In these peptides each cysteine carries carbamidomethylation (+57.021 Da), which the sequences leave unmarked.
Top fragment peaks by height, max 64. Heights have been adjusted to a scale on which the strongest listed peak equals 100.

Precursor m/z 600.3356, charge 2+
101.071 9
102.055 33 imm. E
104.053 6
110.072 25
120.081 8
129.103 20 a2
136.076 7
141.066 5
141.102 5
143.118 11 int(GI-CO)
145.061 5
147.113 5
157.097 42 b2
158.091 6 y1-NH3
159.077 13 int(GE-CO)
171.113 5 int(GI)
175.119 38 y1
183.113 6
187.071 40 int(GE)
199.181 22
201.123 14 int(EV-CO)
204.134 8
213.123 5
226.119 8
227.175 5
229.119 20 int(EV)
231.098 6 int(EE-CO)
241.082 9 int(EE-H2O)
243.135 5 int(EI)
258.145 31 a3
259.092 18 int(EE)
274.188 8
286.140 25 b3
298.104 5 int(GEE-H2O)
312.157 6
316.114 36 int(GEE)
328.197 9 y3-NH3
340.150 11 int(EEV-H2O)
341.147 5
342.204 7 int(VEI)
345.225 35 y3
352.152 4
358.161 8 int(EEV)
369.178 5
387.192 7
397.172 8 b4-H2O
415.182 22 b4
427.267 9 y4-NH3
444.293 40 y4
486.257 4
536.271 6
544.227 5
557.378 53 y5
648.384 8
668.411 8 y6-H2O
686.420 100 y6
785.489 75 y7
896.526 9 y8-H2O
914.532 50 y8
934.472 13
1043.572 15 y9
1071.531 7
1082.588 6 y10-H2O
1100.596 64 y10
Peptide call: VGEEVEIVGIR
Estimated probability: 99%
Formula: C52H90N14O18; Theoretical neutral mass: 1198.6558 Da; Error: +0.7 ppm; Share of listed intensity explained: 82%; Backbone bonds with an ion: 9 of 10; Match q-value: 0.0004; Protein: Elongation factor Tu (tuf, A0A177NTR7)

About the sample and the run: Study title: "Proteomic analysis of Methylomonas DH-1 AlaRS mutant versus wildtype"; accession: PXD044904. The sample derives from Methylomonas sp. Sample details: strain: DH-1; material: cells; medium: nitrate mineral salts medium with 20% methane. Enzyme used for proteolysis: trypsin. Spectra were acquired by HCD fragmentation; the instrument was Q Exactive Plus.